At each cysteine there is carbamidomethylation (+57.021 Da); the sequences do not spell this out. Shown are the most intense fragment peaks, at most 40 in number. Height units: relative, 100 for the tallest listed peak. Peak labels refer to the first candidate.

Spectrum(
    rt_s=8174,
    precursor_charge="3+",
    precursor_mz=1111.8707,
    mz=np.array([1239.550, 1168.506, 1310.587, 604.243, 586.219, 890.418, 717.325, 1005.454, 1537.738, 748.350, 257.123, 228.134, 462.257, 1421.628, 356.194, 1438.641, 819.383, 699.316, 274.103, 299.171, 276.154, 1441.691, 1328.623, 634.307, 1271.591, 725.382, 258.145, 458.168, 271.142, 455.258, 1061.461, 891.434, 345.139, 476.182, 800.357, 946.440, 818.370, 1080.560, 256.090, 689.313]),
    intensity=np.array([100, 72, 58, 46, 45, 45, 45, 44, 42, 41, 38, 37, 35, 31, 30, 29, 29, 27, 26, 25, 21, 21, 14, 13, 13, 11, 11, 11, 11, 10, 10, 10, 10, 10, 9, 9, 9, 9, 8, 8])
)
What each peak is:
m/z 276.154: y2 +EK
m/z 462.257: y4 +SV
m/z 634.307: y6 +GD
m/z 748.350: y7 +N
m/z 819.383: y8 +A
m/z 890.418: y9 +A
m/z 1005.454: y10 +D
m/z 1168.506: y11 +Y
m/z 1239.550: y12 +A
m/z 1310.587: y13 +A
m/z 1438.641: y14 +Q
m/z 1537.738: y15 +V
m/z 274.103: b3 +DGT
m/z 476.182: b5 +MA
m/z 604.243: b7 +GA
m/z 717.325: b8 +I
m/z 818.370: b9 +T
m/z 946.440: b10 +Q
m/z 1061.461: b11 +D
m/z 1271.591: b13 +PI
m/z 1328.623: b14 +G
m/z 1441.691: b15 +I
m/z 258.145: y2-H2O
m/z 1421.628: y14-NH3
m/z 256.090: b3-H2O
m/z 458.168: b5-H2O
m/z 586.219: b7-H2O
m/z 699.316: b8-H2O
m/z 800.357: b9-H2O
m/z 228.134: QV internal
m/z 257.123: GAQ internal
m/z 271.142: QAA internal
m/z 299.171: AQV internal
m/z 345.139: TQD internal
m/z 356.194: GAQV internal
m/z 455.258: QVVQ internal
Likeliest peptide: DGTMAGAITQDPIGIGAQVVQAAYDAANGDSVEK
Match probability: 0.99
Mods: none
Formula: C140H225N39O53S
Cleavages seen: 22 of 33
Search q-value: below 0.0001
Precursor neutral mass: 3332.590 Da
Order not shown by the fragments: D1-T3, M4-A5, G6-A7, P12-I13, G16-V19, G29-D30, S31-V32, E33-K34

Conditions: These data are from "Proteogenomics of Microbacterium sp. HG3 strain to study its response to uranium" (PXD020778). organism=Microbacterium sp. Sample details: strain: HG3. Enzyme used for proteolysis: trypsin. Instrument of acquisition: Q Exactive HF.